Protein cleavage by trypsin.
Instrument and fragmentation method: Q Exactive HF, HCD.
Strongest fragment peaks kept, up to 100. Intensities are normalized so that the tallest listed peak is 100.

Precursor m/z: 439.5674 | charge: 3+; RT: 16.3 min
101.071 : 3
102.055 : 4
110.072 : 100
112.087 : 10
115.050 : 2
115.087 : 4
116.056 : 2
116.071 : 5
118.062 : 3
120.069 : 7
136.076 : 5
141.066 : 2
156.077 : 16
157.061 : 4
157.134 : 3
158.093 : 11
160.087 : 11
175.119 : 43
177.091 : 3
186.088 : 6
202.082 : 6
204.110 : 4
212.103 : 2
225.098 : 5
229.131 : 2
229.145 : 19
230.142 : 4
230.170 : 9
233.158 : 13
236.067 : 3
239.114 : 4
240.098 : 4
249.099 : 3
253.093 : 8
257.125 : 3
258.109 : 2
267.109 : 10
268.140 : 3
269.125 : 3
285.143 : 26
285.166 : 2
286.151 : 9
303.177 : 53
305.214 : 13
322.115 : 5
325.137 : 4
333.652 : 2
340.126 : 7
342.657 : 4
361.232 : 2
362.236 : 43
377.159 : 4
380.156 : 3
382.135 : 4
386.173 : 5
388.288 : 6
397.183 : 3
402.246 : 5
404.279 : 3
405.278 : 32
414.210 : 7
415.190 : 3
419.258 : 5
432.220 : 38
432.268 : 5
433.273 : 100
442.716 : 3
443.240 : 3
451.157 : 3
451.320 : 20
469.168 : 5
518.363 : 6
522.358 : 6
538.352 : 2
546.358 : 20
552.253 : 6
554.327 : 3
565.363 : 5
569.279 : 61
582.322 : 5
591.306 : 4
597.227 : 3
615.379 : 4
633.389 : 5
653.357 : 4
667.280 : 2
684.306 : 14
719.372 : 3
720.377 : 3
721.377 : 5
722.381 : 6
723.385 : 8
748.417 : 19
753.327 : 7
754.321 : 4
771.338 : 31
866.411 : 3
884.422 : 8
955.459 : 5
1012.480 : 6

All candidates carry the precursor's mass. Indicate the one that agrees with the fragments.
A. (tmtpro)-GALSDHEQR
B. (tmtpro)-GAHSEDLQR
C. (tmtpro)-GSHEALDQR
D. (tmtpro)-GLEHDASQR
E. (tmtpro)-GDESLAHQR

A, sequence (tmtpro)-GALSDHEQR. Match counts for b and y ions: 18 for A, 7 for B, 4 for C, 4 for D and 4 for E.

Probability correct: 0.99
Annotation: 175.119: y1 +R, 303.177: y2 +Q, 432.220: y3 +E, 569.279: y4 +H, 285.143: y4++, 684.306: y5 +D, 342.657: y5++, 771.338: y6 +S, 386.173: y6++, 884.422: y7 +L, 442.716: y7++, 955.459: y8 +A, 362.236: b1 +(tmtpro)-G, 433.273: b2 +A, 546.358: b3 +L, 633.389: b4 +S, 748.417: b5 +D, 443.240: b6++ +H, 158.093: y1-NH3, 285.166: y2-H2O, 286.151: y2-NH3, 414.210: y3-H2O, 415.190: y3-NH3, 552.253: y4-NH3, 667.280: y5-NH3, 333.652: y5-H2O++, 753.327: y6-H2O, 866.411: y7-H2O, 615.379: b4-H2O, 405.278: a2, 518.363: a3, 225.098: internal DH-CO, 239.114: internal HE-CO, 240.098: internal EQ-H2O, 249.099: internal HE-H2O, 253.093: internal DH, 258.109: internal EQ, 267.109: internal HE, 322.115: internal SDH-H2O, 340.126: internal SDH, 382.135: internal DHE, 469.168: internal SDHE, 101.071: imm Q, 102.055: imm E, 110.072: imm H, 112.087: imm R-NH3, 305.214: whole tag